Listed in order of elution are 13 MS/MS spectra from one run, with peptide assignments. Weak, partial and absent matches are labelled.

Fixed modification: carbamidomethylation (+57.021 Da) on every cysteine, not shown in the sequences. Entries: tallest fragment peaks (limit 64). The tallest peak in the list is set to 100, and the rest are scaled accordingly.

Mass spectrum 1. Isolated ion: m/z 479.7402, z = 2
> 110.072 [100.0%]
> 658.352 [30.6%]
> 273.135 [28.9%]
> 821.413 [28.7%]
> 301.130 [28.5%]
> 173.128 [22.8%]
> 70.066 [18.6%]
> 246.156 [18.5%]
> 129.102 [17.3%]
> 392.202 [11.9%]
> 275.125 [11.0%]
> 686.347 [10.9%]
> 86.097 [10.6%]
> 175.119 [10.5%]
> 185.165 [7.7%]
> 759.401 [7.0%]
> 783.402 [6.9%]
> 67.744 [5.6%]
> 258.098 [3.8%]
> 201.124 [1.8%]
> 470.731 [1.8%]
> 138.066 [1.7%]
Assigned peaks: 70.066: P immonium; 86.097: L/I immonium; 110.072: H immonium; 173.128: internal SL-CO; 175.119: y(1); 201.124: internal SL; 246.156: y(2); 273.135: a(2); 301.130: b(2); 470.731: precursor-H2O(2+); 658.352: y(6); 821.413: y(7)
Call: HYSLDPAR
Estimated probability: 70%
Other possibilities: HYGTPVER - 10%

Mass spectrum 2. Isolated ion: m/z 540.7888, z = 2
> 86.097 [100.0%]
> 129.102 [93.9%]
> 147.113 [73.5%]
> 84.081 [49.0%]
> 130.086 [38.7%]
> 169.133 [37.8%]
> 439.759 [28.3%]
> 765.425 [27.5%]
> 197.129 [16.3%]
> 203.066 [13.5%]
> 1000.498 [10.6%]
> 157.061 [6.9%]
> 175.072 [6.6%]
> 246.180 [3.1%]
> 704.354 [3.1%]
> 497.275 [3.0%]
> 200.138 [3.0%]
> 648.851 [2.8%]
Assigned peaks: no ion series assigned
Call: no peptide assigned

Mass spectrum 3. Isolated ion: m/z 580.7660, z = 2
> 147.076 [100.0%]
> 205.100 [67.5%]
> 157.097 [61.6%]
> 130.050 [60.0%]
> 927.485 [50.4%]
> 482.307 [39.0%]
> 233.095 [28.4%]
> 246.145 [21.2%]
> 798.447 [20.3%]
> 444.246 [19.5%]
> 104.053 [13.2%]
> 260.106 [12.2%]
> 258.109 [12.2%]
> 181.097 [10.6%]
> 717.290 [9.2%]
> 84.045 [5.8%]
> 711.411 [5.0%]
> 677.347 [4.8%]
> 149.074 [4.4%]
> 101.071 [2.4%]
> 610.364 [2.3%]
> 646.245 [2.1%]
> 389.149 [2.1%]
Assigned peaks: 84.045: E-H2O immonium; 101.071: Q immonium; 104.053: M immonium; 130.050: y(1)-NH3; 147.076: y(1); 246.145: y(2); 258.109: internal QE; 260.106: b(2); 389.149: b(3); 444.246: y(4); 646.245: b(6); 717.290: b(7)
Call: MQEAGEAPTVQ
Estimated probability: 95%
Molecular formula: C47H77N13O19S | Calculated mass: 1159.5179 Da | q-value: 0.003
Another precursor seems to contribute: TMESTQPPIR, 2+, precursor 580.29. Ions: 233.095: b(2); 482.307: y(4); 610.364: y(5); 711.411: y(6); 798.447: y(7); 927.485: y(8)

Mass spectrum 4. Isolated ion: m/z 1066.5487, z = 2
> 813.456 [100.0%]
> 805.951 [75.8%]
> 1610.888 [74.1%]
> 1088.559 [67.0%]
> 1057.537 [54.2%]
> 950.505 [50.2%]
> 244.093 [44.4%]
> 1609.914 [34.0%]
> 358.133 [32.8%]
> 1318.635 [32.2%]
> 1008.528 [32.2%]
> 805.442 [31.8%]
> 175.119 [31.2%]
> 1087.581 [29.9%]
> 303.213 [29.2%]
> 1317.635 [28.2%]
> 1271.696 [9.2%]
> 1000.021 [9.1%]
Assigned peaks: no ion series assigned
Call: not identified

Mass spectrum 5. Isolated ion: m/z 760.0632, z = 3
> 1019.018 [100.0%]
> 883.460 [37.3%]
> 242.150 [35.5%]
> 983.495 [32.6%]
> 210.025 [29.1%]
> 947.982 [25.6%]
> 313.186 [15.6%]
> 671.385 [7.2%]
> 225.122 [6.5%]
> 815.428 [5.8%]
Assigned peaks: 225.122: b(2)-NH3; 242.150: b(2); 313.186: b(3); 883.460: y(16)(2+); 947.982: y(17)(2+); 983.495: y(18)(2+); 1019.018: y(19)(2+)
Call: LQAAEGTTLTYGVTGNREQLR
Estimated probability: 60%

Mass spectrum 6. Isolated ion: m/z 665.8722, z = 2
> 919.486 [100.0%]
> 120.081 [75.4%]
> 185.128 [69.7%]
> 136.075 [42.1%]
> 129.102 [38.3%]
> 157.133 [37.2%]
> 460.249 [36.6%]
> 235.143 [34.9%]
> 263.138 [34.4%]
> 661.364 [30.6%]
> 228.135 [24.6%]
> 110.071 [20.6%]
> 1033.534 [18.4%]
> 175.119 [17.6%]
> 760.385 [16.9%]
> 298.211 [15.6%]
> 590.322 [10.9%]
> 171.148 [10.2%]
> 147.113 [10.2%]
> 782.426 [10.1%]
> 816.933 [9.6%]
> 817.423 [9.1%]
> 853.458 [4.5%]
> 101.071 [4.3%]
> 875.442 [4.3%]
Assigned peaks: 101.071: Q immonium; 129.102: y(1)-H2O; 136.075: Y immonium; 147.113: y(1); 157.133: a(2); 185.128: b(2); 228.135: internal LN; 298.211: b(3); 460.249: y(8)(2+); 919.486: y(8); 1033.534: y(9)
Call: LALNPEQIAAYK
Estimated probability: 85%
Molecular formula: C61H99N15O18 | Calculated mass: 1329.7293 Da | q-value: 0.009

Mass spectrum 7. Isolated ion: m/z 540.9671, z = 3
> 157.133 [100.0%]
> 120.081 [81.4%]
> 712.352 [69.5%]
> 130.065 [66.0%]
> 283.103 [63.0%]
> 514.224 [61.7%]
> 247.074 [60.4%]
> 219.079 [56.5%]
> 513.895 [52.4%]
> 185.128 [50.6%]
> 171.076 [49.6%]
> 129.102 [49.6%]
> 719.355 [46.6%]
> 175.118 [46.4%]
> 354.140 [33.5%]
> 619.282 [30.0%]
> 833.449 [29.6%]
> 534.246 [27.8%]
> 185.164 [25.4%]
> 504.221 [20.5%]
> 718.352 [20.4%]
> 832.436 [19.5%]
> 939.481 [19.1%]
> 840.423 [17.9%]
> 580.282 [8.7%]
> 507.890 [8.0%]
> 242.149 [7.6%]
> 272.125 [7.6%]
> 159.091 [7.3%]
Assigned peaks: 157.133: a(2); 175.118: y(1); 185.128: b(2); 242.149: b(3); 272.125: internal GVD; 712.352: y(6); 939.481: y(8)
Call: ALGVDLLVQPHAMTR
Estimated probability: 90%
Molecular formula: C71H121N21O20S | Calculated mass: 1619.8817 Da | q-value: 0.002

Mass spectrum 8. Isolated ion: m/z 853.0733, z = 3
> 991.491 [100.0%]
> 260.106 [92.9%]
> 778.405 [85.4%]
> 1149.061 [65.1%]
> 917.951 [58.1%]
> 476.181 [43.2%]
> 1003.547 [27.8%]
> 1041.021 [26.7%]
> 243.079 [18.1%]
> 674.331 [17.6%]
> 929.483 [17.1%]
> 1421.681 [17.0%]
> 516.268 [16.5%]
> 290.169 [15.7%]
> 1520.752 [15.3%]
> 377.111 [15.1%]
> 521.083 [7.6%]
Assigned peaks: no ion series assigned
Call: unknown

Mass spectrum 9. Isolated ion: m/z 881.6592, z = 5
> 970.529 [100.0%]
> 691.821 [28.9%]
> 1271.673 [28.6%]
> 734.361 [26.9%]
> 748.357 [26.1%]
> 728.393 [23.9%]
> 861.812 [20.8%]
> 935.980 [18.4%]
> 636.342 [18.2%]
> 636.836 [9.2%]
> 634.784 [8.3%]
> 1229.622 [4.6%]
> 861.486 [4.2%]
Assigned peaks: 634.784: b(11)-NH3(2+); 636.342: y(12)(2+); 691.821: b(12)(2+); 748.357: b(13)(2+); 861.486: y(24)(3+); 935.980: y(18)(2+); 970.529: y(27)(3+); 1271.673: y(12)
Call: NYAEHAKELDNPIPTEPLLFIKPGSCVVPAEGGFKIPAER
Estimated probability: 60%

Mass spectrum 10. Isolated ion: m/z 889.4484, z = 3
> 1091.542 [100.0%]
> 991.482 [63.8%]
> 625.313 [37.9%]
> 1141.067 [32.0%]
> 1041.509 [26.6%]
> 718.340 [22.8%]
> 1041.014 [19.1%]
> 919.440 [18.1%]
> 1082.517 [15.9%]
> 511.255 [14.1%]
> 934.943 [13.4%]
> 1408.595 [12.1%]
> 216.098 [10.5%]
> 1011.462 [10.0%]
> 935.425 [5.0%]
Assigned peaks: 216.098: internal SQ; 919.440: y(9); 934.943: y(16)(2+); 991.482: y(17)(2+); 1041.014: y(18)(2+); 1041.509: y(18)(2+)+i; 1091.542: y(19)(2+); 1141.067: y(20)(2+)
Call: LGSQVTVIEYLDRICPGTDTETAK
Estimated probability: 90%
Molecular formula: C114H188N30O41S | Calculated mass: 2665.3269 Da | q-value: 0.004

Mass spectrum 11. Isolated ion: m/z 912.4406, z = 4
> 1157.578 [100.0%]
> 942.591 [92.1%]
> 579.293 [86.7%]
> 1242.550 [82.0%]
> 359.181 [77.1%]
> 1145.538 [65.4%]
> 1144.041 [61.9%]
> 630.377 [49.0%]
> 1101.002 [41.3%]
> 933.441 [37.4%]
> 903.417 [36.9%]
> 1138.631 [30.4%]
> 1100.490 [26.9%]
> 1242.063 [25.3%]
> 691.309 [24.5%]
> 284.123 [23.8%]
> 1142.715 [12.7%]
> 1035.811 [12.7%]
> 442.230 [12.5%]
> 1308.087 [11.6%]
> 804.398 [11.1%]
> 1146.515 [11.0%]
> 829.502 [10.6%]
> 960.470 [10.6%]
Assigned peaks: no ion series assigned
Call: unassigned

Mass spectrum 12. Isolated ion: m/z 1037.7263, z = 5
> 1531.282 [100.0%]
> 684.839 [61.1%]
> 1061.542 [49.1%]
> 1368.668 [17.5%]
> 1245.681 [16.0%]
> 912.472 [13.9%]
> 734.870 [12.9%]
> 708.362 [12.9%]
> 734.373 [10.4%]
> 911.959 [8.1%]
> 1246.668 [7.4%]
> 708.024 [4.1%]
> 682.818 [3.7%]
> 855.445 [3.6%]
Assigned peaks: no ion series assigned
Call: unknown

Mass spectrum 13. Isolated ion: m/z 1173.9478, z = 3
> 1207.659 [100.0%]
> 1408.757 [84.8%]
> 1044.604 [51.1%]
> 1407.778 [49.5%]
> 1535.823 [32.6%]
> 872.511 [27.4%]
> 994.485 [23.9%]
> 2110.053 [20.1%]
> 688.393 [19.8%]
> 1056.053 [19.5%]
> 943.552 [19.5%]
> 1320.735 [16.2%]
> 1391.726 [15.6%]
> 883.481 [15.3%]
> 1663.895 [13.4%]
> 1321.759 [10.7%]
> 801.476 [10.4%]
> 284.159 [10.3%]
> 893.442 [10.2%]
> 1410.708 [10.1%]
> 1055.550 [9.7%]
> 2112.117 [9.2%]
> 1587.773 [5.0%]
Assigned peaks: no ion series assigned
Call: unknown

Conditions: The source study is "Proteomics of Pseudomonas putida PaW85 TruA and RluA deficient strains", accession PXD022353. organism=Pseudomonas putida KT2440. Conditions of this sample: strain: PaW85 (KT2440 isogenic); material: whole cells; genotype: wild type; medium: M9 glucose + casamino acids; time: mid-log phase. Digested with trypsin. Analysis was carried out on LTQ Orbitrap XL.